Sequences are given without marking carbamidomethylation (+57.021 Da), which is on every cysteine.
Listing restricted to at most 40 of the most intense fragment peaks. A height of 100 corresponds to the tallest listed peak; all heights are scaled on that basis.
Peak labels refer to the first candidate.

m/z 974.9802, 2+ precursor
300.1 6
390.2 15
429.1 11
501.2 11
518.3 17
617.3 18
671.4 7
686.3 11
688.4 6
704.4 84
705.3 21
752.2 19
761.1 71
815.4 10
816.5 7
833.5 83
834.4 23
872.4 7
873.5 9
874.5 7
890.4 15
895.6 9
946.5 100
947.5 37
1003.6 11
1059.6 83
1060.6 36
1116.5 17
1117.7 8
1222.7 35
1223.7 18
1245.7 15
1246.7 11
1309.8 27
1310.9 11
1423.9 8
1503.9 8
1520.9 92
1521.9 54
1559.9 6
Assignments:
300.1,b3
390.2,y4
429.1,b4
501.2,y5-NH3
518.3,y5
617.3,y6
704.4,y7
705.3,y7 isotope
752.2,y14-H2O 2+
761.1,y14 2+
815.4,y8-H2O
816.5,y8-H2O isotope
833.5,y8
834.4,y8 isotope
872.4,b8-H2O
873.5,b8-NH3
890.4,b8
946.5,y9
947.5,y9 isotope
1003.6,b9
1059.6,y10
1060.6,y10 isotope
1116.5,b10
1117.7,b10 isotope
1222.7,y11
1223.7,y11 isotope
1245.7,b11
1246.7,b11 isotope
1309.8,y12
1310.9,y12 isotope
1423.9,y13
1503.9,y14-NH3
1520.9,y14
1521.9,y14 isotope
1559.9,b14
Putative peptide: LADQ[Deamidated]PNSYLLESVQGGEK
Assignment confidence: 75%
Other contenders: LADQPN[Deamidated]SYLLESVQGGEK (20%)
Positional isomers that this scan does not fully resolve.
Precursor neutral mass: 1947.946 Da

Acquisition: The protease used was trypsin. MS2 resolution: low (0.5 m/z tolerance).